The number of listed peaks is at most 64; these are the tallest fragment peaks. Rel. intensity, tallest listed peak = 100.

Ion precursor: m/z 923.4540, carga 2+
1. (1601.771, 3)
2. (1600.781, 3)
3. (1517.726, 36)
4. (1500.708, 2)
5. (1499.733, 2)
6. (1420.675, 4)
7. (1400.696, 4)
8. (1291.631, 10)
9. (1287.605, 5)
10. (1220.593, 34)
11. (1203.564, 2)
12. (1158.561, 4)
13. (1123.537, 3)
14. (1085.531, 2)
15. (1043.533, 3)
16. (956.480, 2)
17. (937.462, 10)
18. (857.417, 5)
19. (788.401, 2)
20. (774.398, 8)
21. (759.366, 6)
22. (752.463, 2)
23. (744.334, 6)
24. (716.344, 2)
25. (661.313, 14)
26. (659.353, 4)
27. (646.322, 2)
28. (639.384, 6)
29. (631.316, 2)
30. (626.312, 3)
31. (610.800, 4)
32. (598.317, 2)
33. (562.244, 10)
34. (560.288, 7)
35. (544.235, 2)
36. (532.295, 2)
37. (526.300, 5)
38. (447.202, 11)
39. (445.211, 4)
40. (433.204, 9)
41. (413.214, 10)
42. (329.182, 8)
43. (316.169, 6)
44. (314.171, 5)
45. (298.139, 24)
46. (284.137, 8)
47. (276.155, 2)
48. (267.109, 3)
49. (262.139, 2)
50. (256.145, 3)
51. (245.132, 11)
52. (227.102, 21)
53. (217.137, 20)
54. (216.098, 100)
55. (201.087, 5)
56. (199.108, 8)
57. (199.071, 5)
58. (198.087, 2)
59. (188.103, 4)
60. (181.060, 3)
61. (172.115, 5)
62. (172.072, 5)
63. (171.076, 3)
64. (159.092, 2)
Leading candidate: TNIPEAPWYIVEGNDK, high, 99%
Formula: C84H124N20O27; Calculated monoisotopic mass: 1844.8945 Da; Precursor mass error: -0.6 ppm; Protein match: NDP-polyphosphate phosphotransferase 1 (SPO0224, Q5LX16); Protein positions: 239-254; Observed mass: 1844.893 Da; Stretches of unproven order: T1-N2, G13-N14, D15-K16
Marked peaks: 159.092: Imm-W; 172.072: internal-GN; 188.103: a2; 198.087: b2-18; 199.071: b2-17; 199.108: internal-PE-28; 201.087: internal-EA; 216.098: b2; 227.102: internal-PE; 256.145: internal-PW-28; 262.139: y2; 284.137: internal-PW; 298.139: internal-PEA; 329.182: b3; 433.204: y4; 447.202: internal-PWY; 544.235: y5-18; 560.288: internal-PWYI; 562.244: y5; 598.317: a6; 610.800: y10^2; 626.312: b6; 646.322: y11^2; 659.353: internal-PWYIV; 661.313: y6; 744.334: internal-PEAPWY; 759.366: y13^2; 774.398: y7; 788.401: internal-PWYIVE; 937.462: y8; 1123.537: y9; 1203.564: y10-17; 1220.593: y10; 1291.631: y11; 1420.675: y12; 1500.708: y13-17; 1517.726: y13
Further peaks fit a co-eluting peptide: MIAELEDC[+57.0215]MILLHEK (2+), giving 245.132: b2; 276.155: y2; 316.169: b3; 413.214: y3; 445.211: b4; 526.300: y4; 639.384: y5; 752.463: y6; 1043.533: y8; 1158.561: y9; 1287.605: y10; 1400.696: y11

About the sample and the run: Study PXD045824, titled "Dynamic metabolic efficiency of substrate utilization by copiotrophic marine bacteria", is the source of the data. Organisms in this study: Alteromonas macleodii and Ruegeria pomeroyi DSS-3. Sample conditions: strain: DSS-3; material: cells; medium: acetate. Proteolysis: trypsin. Instrument for these spectra: Orbitrap Fusion.